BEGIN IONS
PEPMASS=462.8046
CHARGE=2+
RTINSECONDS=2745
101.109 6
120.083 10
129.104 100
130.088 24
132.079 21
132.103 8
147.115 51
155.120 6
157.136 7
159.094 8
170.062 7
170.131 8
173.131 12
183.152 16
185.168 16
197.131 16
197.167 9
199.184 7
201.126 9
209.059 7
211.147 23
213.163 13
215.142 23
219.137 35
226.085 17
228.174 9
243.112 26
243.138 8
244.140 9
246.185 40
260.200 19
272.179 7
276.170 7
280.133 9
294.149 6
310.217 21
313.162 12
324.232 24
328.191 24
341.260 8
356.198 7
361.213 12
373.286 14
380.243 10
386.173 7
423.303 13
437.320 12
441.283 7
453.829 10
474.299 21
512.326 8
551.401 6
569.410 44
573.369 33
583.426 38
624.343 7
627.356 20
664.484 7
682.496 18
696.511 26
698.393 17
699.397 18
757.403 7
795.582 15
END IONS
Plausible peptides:
1. NQLPVIIK (firm)
Modified residues: none; Calculated mass: 923.5804 Da; Precursor error: +15.4 ppm; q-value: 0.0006; Measured neutral mass: 923.595 Da
Fragment assignments: y1-H2O = 129.104, y1 = 147.115, y5 = 569.410, b2 = 243.112, y1-NH3 = 130.088, int LPV = 310.217, y2 = 260.200, y6 = 682.496, b2-NH3 = 226.085, y3 = 373.286, int LPVI = 423.303, b3 = 356.198, imm. K = 101.109
Apparently also in the isolation window: KIAAGADAIVLDVK (3+), giving y2 = 246.185, y3 = 361.213, y4 = 474.299, b6 = 512.326, y5 = 573.369, b7 = 627.356, b8 = 698.393

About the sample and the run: Conditions of this sample: material: bacterial cells; medium: meat simulation medium; time: exponential growth phase. Peptides were produced with trypsin as the protease. The instrument was Q Exactive HF-X, and the fragmentation method was HCD.